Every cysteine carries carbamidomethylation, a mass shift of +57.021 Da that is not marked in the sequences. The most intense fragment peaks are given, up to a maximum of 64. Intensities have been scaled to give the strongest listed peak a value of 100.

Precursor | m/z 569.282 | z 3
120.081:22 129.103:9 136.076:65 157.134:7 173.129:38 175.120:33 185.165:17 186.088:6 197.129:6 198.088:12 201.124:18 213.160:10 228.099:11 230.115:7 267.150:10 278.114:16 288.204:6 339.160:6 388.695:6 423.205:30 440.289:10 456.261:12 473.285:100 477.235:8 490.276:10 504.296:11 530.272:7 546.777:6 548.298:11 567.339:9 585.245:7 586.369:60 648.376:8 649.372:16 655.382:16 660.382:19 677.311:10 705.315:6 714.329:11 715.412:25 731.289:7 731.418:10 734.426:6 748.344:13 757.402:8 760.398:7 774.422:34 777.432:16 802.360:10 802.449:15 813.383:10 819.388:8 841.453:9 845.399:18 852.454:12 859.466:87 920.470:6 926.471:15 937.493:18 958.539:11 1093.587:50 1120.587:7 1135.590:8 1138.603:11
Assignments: y(1) +R at 175.12, y(2) +L at 288.20, y(4) +GQ at 473.29, y(5) +I at 586.37, y(6) +E at 715.41, y(7) +S at 802.45, y(8) +G at 859.47, y(9) +V at 958.54, b(4) at 585.25, y(4)-NH3 at 456.26, y(8)-H2O at 841.45, b(5)-NH3 at 731.29, GQ internal at 186.09, Y immonium at 136.08
Likeliest peptide: M[Oxidation]EK[Carbamyl]HYVGSEIGQLR - moderate, 75%; else [Carbamyl]-M[Oxidation]EKHYVGSEIGQLR - very low, 10%
Too few site-determining ions to place the modification firmly.

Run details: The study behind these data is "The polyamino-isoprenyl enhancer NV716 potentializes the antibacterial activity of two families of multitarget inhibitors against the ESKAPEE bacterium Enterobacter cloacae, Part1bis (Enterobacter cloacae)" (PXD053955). Sampled organism(s): Enterobacter cloacae. Sample conditions: strain: ATCC 23355; material: cell lysate; extract: streptavidin enrichment of click-labelled proteins. Protein cleavage by trypsin. Source instrument: Q Exactive Plus. Fragments with a clear isotope pattern were recalculated as singly charged ions.